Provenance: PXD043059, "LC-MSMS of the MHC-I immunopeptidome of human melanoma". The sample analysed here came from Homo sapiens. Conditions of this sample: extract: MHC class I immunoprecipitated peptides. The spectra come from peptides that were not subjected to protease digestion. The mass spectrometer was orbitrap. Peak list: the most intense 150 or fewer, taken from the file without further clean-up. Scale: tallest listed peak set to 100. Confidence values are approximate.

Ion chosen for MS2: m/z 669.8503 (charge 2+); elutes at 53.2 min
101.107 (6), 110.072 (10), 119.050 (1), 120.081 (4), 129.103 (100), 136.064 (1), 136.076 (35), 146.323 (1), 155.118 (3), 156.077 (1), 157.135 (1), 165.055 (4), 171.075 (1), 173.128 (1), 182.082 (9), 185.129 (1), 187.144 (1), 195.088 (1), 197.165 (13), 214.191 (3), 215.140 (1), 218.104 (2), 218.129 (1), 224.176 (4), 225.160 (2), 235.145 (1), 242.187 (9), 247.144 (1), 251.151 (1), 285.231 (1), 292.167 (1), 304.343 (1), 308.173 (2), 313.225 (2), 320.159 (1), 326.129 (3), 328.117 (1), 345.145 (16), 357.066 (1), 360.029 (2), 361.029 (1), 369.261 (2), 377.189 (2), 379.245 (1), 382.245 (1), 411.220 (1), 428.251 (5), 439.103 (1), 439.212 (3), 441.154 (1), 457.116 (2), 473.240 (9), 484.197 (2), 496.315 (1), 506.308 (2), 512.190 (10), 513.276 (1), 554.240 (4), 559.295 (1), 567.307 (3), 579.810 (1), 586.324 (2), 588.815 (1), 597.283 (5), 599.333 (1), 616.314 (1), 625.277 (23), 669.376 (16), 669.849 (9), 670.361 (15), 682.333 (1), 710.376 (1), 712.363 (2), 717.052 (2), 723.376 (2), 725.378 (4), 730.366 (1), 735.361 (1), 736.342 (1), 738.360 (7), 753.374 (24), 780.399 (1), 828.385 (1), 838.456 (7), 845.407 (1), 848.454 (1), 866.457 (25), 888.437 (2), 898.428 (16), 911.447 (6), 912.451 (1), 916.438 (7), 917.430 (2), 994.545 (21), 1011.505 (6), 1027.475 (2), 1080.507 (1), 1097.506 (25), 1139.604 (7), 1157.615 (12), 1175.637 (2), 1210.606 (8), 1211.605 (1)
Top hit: KIADMGHLKYY
Confidence: 0.99
Competing matches: none
Chemical formula: C62H95N15O16S; Error: +4.4 ppm; Intensity explained: 49%; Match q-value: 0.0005; Source protein: Proliferating cell nuclear antigen (PCNA, P12004); Location: 240-250; Organism: Homo sapiens; Precursor neutral mass: 1337.686 Da; Residues whose order the peaks leave open: K1-I2
Peaks accounted for:
mz,ion
136.076,imm Y
866.457,b8
1097.506,y9
753.374,b7
994.545,b9
345.145,y2
1157.615,b10
110.072,imm H
242.187,b2
473.240,y3
669.849,precursor++
182.082,y1
838.456,a8
1139.604,b10-H2O
101.107,a1
911.447,y7
597.283,y10-NH3++
428.251,b4
725.378,a7
224.176,b2-H2O
214.191,a2
439.212,internal MGHL
326.129,internal MGH
313.225,b3
225.160,b2-NH3
586.324,y4
377.189,b7++
308.173,internal GHL
441.154,internal DMGH
736.342,b7-NH3
251.151,internal HL
616.314,b6
780.399,y6
411.220,b4-NH3
848.454,b8-H2O
285.231,a3
735.361,b7-H2O
292.167,internal KY
559.295,b5
379.245,internal HLK
195.088,internal GH
185.129,internal IA
157.135,internal IA-CO
912.451,y7 isotope